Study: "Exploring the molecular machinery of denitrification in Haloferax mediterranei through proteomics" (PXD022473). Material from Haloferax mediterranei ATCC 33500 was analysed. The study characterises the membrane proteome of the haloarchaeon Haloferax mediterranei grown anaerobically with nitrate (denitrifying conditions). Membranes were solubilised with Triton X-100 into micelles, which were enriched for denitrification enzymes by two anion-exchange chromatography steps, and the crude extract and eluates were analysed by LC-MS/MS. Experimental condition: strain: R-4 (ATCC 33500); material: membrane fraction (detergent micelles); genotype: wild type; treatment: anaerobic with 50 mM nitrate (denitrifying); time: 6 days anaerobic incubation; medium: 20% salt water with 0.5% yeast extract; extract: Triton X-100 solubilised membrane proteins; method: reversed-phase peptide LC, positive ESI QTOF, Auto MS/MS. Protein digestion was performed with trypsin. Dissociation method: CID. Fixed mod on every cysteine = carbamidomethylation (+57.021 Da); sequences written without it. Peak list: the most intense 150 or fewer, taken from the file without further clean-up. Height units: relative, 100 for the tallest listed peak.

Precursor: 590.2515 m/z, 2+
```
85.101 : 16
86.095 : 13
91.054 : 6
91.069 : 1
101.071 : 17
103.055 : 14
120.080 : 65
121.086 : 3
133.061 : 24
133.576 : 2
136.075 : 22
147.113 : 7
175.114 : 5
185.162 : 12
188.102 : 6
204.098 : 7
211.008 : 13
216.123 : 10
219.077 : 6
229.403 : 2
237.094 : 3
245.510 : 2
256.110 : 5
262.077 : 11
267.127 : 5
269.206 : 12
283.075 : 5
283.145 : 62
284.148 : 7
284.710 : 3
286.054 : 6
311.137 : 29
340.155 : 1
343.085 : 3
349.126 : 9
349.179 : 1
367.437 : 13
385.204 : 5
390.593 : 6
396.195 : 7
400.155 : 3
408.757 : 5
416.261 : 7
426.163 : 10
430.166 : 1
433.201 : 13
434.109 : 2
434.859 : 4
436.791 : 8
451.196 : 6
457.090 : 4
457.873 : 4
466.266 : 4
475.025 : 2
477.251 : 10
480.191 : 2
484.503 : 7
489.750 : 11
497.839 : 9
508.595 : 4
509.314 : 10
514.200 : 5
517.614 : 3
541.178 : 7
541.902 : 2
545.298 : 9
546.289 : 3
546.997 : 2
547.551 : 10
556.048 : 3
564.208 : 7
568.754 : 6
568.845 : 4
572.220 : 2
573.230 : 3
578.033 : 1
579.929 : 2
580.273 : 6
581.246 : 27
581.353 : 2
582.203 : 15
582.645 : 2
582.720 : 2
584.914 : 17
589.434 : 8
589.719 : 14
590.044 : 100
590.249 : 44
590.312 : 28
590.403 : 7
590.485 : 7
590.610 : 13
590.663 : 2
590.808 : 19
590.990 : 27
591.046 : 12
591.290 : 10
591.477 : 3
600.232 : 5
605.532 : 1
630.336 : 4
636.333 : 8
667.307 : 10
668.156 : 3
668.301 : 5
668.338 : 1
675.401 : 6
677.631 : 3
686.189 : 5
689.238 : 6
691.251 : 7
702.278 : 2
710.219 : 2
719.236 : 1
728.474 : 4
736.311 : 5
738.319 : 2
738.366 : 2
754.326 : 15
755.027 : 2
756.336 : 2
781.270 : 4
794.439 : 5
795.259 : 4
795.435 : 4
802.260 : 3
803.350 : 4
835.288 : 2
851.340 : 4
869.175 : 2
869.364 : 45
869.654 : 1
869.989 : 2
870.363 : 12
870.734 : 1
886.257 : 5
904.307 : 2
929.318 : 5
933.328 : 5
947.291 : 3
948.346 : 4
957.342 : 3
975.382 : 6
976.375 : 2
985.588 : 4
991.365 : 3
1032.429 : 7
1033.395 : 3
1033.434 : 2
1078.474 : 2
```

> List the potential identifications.
1. FYDSSFEER (prob. 99%)

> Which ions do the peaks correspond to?
120.080: immonium F | 121.086: immonium F iso1 | 136.075: immonium Y | 283.145: a(2) | 284.148: a(2) iso1 | 311.137: b(2) | 426.163: b(3) | 433.201: y(3) | 580.273: y(4) | 581.246: parent-18(2+) | 590.249: parent(2+) | 600.232: b(5) | 667.307: y(5) | 736.311: y(6)-18 | 754.326: y(6) | 851.340: y(7)-18 | 869.364: y(7) | 870.363: y(7) iso1 | 1032.429: y(8) | 1033.434: y(8) iso1

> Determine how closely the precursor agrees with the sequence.
Theory gives m/z 590.2513; the error is then +0.4 ppm.

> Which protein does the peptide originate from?
Endonuclease (nuc, I3R4T8), residues 180 to 188 (other genes whose proteins hold it: 1).

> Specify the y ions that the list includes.
y3, y4, y5, y6, y7 and y8.

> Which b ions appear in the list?
b2, b3 and b5.